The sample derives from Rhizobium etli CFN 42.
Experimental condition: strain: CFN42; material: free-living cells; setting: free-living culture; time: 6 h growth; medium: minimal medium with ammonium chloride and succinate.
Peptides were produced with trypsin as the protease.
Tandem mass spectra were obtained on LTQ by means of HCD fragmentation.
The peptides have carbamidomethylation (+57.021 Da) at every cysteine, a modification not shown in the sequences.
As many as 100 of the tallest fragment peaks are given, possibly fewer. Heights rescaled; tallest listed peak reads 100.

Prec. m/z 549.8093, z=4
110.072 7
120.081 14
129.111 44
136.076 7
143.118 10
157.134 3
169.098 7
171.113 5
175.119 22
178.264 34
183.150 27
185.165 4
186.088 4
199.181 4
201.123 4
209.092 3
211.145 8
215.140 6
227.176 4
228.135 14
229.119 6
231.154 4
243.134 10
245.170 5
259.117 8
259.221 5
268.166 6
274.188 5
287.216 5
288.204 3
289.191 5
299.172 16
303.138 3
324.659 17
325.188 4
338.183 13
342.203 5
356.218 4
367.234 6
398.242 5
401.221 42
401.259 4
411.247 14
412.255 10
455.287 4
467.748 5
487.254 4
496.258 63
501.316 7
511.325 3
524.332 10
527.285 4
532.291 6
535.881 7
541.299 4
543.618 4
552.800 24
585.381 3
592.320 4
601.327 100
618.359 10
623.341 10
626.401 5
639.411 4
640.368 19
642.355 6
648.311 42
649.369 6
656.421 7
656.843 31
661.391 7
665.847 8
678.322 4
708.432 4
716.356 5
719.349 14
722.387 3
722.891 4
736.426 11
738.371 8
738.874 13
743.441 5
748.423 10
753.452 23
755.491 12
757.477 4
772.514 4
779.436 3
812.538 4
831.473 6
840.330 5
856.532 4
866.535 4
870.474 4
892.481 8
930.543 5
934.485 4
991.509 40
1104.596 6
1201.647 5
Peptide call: LNAIVELLEPIGGESHLHVR
Chance of being right: 99%
Other possibilities: n/a
Formula: C98H162N28O29
Theoretical neutral mass: 2195.2063 Da
Backbone bonds with an ion: 17 of 19
Source protein: sn-glycerol-3-phosphate import ATP-binding protein UgpC 3 (ugpC3, Q2K1C8)
Protein positions: 284-303
Organism: Rhizobium etli
Order not shown by the fragments: L1-N2, G13-E14
Labelled peaks: {"H immonium": 110.072, "int IG-CO": 143.118, "int IG": 171.113, "y1": 175.119, "int PI-CO": 183.150, "int NA": 186.088, "int LL-CO": 199.181, "int VE-CO": 201.123, "int PI": 211.145, "int EL-CO": 215.140, "int LL": 227.176, "b2": 228.135, "int VE": 229.119, "int EL": 243.134, "int PIG": 268.166, "y2": 274.188, "b3": 299.172, "int PIGG": 325.188, "int SHL": 338.183, "int IVE": 342.203, "int ELL": 356.218, "int NAIV": 398.242, "y11^3+": 401.221, "y3": 411.247, "b4": 412.255, "int IVEL": 455.287, "y8^2+": 467.748, "y9-H2O^2+": 487.254, "y9^2+": 496.258, "b5": 511.325, "y4": 524.332, "y10^2+": 552.800, "y11-H2O^2+": 592.320, "y11^2+": 601.327, "b6-NH3": 623.341, "b6": 640.368, "y12-H2O^2+": 656.843, "y5": 661.391, "y12^2+": 665.847, "y13^2+": 722.387, "y13^2+ M+1": 722.891, "b7-NH3": 736.426, "y6": 748.423, "b7": 753.452, "b8": 866.535, "y8": 934.485, "y9": 991.509, "y10": 1104.596, "y11": 1201.647}